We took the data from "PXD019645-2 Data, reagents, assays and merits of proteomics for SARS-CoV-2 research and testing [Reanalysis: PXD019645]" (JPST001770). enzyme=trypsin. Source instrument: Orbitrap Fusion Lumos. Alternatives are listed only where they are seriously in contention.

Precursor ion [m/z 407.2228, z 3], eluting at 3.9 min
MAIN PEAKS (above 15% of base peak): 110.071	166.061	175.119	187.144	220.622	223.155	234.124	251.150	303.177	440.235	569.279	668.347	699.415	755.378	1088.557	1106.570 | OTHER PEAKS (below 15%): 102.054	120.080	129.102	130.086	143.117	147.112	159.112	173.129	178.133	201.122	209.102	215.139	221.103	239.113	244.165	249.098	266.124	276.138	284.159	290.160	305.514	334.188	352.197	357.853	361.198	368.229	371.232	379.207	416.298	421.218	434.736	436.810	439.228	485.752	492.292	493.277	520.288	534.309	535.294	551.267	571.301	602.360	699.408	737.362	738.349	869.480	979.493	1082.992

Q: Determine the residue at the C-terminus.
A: That is arginine (R).

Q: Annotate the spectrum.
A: {"y1": 175.119, "y2": 303.177, "y3": 440.235, "y3^2": 220.622, "y4": 569.279, "y5": 668.347, "y6": 755.378, "y7^2": 434.736, "y7^3": 290.160, "y9": 1106.570, "b2": 251.150, "b3": 352.197, "y4-H2O": 551.267, "y4-H2O^2": 276.138, "y6-H2O": 737.362, "y6-NH3": 738.349, "y9-H2O": 1088.557, "b3-H2O": 334.188, "a2": 223.155, "internal LS-CO": 173.129, "internal TL-CO": 187.144, "internal LS": 201.122, "internal TL": 215.139, "internal HT-H2O": 221.103, "internal HT": 239.113, "internal HQ": 266.124, "internal HTLS": 439.228, "imm. E": 102.054, "imm. H": 110.071}

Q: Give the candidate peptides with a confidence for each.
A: LHTLSVEHQR, probability 99%